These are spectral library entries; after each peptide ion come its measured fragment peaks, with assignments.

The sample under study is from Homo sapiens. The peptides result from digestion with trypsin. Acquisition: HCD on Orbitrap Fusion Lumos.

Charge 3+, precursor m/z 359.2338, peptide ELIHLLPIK
84.045(132) = immonium E-H2O
84.081(145) = immonium K-NH3
86.097(999) = immonium L/I
91.058(58)
110.071(382) = immonium H
120.081(73)
129.066(38)
129.102(187) = y(1)-H2O
130.086(226) = y(1)-NH3
147.113(346) = y(1)
157.097(43)
166.061(59)
175.119(112)
178.249(63)
178.259(124)
179.129(75) = y(3)^2
183.149(318) = internal LP-CO
197.129(216)
199.181(38)
211.144(117) = internal LP
215.139(42) = a(2)
223.155(96) = internal IH-CO
244.166(61)
251.151(207) = internal IH
260.197(130) = y(2)
289.005(42)
341.018(232)
342.997(46)
344.977(38)
346.224(55)
357.250(254) = y(3)
364.235(187) = internal LIH
428.262(48)
447.272(173)
470.334(38) = y(4)
475.267(468) = b(4)-H2O
477.318(46) = internal LIHL
560.355(71)
583.418(43) = y(5)
588.350(114) = b(5)-H2O
ID confidence: 99%